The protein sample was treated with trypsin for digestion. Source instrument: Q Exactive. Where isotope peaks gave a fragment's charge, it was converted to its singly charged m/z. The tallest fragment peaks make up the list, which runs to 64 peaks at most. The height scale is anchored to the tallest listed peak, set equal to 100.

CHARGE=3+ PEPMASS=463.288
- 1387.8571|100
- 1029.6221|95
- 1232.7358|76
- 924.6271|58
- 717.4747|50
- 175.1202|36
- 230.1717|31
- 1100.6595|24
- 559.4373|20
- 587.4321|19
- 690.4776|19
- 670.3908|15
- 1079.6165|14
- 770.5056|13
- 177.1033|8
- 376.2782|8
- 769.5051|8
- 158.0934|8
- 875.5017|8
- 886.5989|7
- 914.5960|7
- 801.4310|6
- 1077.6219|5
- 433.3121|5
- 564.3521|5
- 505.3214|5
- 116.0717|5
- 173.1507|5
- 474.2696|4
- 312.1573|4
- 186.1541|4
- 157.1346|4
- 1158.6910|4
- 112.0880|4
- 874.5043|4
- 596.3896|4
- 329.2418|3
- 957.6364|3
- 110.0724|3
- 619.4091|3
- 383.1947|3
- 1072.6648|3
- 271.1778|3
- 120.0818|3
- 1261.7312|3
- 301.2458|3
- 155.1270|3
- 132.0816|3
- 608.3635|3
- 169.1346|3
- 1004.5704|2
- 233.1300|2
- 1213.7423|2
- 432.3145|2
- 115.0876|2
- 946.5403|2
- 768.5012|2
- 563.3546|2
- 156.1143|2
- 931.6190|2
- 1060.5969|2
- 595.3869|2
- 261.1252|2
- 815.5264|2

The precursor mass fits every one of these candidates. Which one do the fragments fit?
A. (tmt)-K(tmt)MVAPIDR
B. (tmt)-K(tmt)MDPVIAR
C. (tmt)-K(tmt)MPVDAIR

C, peptide (tmt)-K(tmt)MPVDAIR.

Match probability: 99%
Peak labels: [(175.1202, "y1"), (474.2696, "y4"), (670.3908, "y6"), (801.4310, "y7"), (587.4321, "b1"), (815.5264, "b3"), (914.5960, "b4"), (1029.6221, "b5"), (1100.6595, "b6"), (1213.7423, "b7"), (158.0934, "y1-NH3"), (271.1778, "y2-NH3"), (559.4373, "a1"), (690.4776, "a2"), (886.5989, "a4"), (1072.6648, "a6"), (1387.8571, "precursor"), (312.1573, "int. PVD"), (383.1947, "int. PVDA"), (112.0880, "imm. R-NH3"), (230.1717, "tag ion")]